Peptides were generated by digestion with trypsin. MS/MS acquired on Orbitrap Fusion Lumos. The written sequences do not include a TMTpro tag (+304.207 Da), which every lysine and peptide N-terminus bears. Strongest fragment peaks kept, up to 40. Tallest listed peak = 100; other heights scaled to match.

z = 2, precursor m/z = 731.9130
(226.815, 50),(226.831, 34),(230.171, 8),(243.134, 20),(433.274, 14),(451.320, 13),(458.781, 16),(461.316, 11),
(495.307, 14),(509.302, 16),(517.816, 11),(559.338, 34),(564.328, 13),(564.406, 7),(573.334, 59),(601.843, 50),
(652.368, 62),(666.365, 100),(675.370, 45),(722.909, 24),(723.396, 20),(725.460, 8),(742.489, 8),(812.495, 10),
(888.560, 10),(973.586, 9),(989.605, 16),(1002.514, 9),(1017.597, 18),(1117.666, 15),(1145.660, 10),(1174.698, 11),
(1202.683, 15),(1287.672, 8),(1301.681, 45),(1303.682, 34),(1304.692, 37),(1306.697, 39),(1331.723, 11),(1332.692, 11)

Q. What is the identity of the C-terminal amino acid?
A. L/I = leucine or isoleucine.

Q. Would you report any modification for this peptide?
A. Modifications to report: none.

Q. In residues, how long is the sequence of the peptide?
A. Its length is 11 residues.

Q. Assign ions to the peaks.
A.
y10	1002.514
b1	461.316
b4	742.489
b6++	458.781
b7	1017.597
b7++	509.302
b8	1145.660
b8++	573.334
b9	1202.683
b9++	601.843
b10	1331.723
b10++	666.365
y2-H2O	243.134
b4-NH3	725.460
b5-NH3	812.495
b8-H2O++	564.328
a7	989.605
a8	1117.666
p-H2O++	722.909
p-NH3++	723.396

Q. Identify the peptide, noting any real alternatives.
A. RPLASSTQGEL (99%)

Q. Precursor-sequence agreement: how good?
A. Error in ppm: +0.2 (calculated m/z 731.9129).

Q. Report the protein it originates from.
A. ABC-type nitrate transporter, permease protein (nrtB, Q6MLI8), residues 243 to 253.

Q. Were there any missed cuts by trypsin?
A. No missed sites.

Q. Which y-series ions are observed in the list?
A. y10.